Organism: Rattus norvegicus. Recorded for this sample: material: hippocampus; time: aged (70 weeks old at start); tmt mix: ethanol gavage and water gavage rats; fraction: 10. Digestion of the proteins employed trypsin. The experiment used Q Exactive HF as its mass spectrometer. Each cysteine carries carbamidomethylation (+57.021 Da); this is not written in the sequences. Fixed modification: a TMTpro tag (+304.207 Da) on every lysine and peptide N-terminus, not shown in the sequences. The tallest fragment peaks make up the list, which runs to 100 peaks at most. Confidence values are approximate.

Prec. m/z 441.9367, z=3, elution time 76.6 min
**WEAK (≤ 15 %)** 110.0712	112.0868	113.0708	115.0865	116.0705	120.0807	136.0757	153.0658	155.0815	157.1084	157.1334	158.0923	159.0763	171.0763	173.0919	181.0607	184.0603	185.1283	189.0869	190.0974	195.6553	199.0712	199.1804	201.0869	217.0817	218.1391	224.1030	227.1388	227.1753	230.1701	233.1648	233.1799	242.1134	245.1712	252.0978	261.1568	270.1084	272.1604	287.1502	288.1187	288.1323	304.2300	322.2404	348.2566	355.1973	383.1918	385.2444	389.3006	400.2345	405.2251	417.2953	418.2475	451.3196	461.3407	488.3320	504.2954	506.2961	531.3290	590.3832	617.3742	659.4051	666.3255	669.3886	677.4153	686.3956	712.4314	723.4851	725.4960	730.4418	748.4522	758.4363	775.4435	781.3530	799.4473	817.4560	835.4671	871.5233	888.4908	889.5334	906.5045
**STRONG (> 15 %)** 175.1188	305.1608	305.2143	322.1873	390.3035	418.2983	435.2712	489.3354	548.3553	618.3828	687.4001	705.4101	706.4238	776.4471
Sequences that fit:
1. IAESALIFR 99%
PTMs: only the fixed ones
Monoisotopic mass: 1322.7883 Da
Intensity explained: 88%
Bonds covered: 8 of 8
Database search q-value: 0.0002
Precursor neutral mass: 1322.788 Da
Peak assignments: 112.0868 (immonium R-NH3), 120.0807 (immonium F), 157.1084 (y1-H2O), 157.1334 (int. AL-CO), 158.0923 (y1-NH3), 159.0763 (int. SA), 173.0919 (int. AE-CO), 175.1188 (y1), 185.1283 (int. AL), 189.0869 (int. ES-CO), 199.0712 (int. ES-H2O), 199.1804 (int. LI-CO), 201.0869 (int. AE), 217.0817 (int. ES), 218.1391 (y3++), 227.1753 (int. LI), 270.1084 (int. AES-H2O), 272.1604 (int. SAL), 288.1187 (int. AES), 305.1608 (y2-NH3), 305.2143 (cleaved tag), 322.1873 (y2), 385.2444 (int. SALI), 390.3035 (a1), 418.2475 (y3-NH3), 418.2983 (b1), 435.2712 (y3), 461.3407 (a2), 489.3354 (b2), 531.3290 (y4-NH3), 548.3553 (y4), 590.3832 (a3), 618.3828 (b3), 677.4153 (a4), 687.4001 (b4-H2O), 705.4101 (b4), 706.4238 (y6), 748.4522 (a5), 758.4363 (b5-H2O), 776.4471 (b5), 817.4560 (y7-H2O), 835.4671 (y7), 871.5233 (b6-H2O), 888.4908 (y8-H2O), 889.5334 (b6), 906.5045 (y8)